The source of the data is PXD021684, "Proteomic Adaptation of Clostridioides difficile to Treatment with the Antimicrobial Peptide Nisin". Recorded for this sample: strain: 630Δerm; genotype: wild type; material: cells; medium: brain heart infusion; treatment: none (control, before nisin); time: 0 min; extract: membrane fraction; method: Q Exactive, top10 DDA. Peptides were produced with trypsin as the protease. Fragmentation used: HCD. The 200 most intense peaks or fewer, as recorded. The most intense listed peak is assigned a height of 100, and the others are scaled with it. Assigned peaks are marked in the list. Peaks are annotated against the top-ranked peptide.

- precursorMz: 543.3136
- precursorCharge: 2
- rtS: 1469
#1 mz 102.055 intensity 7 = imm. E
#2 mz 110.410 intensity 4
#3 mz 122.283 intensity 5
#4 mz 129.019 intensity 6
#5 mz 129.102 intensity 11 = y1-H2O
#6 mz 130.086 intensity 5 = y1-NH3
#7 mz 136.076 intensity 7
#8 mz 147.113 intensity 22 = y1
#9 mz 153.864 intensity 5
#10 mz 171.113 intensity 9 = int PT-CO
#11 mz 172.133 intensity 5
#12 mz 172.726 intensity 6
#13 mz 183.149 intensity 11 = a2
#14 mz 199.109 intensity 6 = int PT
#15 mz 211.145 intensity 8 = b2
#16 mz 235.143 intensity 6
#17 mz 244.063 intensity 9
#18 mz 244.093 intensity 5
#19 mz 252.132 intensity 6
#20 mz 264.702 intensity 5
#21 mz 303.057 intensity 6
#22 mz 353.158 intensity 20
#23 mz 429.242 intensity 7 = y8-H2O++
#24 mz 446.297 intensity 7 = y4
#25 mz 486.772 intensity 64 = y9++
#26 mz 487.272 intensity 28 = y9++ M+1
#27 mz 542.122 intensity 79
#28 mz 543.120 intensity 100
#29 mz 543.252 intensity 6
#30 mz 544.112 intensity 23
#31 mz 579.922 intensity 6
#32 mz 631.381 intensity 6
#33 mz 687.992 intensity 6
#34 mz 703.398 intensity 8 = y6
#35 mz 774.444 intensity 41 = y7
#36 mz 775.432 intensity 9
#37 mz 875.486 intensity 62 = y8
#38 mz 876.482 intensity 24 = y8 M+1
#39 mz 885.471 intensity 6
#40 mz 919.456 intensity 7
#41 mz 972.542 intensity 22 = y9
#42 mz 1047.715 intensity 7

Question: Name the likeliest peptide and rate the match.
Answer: {"LPTAEQVSLK": 0.99}

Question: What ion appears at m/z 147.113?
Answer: m/z 147.113, ion y1, the last residue (K), charge 1+.

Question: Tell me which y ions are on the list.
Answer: y1, y4, y6, y7, y8 and y9.

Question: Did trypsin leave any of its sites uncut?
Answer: The peptide contains none.